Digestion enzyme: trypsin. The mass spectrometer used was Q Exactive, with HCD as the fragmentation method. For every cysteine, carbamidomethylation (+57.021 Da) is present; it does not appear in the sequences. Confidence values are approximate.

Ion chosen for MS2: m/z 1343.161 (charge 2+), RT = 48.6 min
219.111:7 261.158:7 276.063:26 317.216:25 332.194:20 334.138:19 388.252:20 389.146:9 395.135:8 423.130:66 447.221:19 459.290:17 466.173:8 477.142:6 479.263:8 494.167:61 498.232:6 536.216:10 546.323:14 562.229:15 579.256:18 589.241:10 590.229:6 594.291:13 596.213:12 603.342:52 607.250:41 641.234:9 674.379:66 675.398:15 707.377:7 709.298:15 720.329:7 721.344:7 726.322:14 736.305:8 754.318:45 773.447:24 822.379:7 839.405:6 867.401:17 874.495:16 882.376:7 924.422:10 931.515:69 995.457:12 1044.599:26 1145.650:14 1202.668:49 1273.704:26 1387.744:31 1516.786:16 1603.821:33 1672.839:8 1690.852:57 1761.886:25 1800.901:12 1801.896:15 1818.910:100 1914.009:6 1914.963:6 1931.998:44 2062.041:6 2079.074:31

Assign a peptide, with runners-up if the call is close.
CDFALFLGASSENAGTLGTVAGSAAGLK
Posterior probability: 0.99

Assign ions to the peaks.
| m/z | ion |
|---|---|
| 1818.910 | y21 |
| 931.515 | y11 |
| 674.379 | y8 |
| 423.130 | b3 |
| 494.167 | b4 |
| 1690.852 | y19 |
| 603.342 | y7 |
| 1202.668 | y14 |
| 754.318 | b6 |
| 1931.998 | y22 |
| 607.250 | b5 |
| 1603.821 | y18 |
| 1387.744 | y16 |
| 2079.074 | y23 |
| 1044.599 | y12 |
| 1273.704 | y15 |
| 276.063 | b2 |
| 1761.886 | y20 |
| 317.216 | y3 |
| 773.447 | y9 |
| 332.194 | int(FAL) |
| 388.252 | y4 |
| 447.221 | int(DFAL) |
| 334.138 | int(DFA) |
| 579.256 | a5 |
| 459.290 | y5 |
| 867.401 | b7 |
| 1516.786 | y17 |
| 874.495 | y10 |
| 1801.896 | y21-NH3 |
| 1145.650 | y13 |
| 726.322 | a6 |
| 546.323 | y6 |
| 995.457 | b9 |
| 1800.901 | y21-H2O |
| 924.422 | b8 |
| 589.241 | b5-H2O |
| 466.173 | a4 |
| 1672.839 | y19-H2O |
| 736.305 | b6-H2O |
| 479.263 | int(FALF) |
| 395.135 | a3 |
| 261.158 | int(LF) |
| 219.111 | int(FA) |
| 1914.963 | y22-NH3 |
| 839.405 | a7 |
| 2062.041 | y23-NH3 |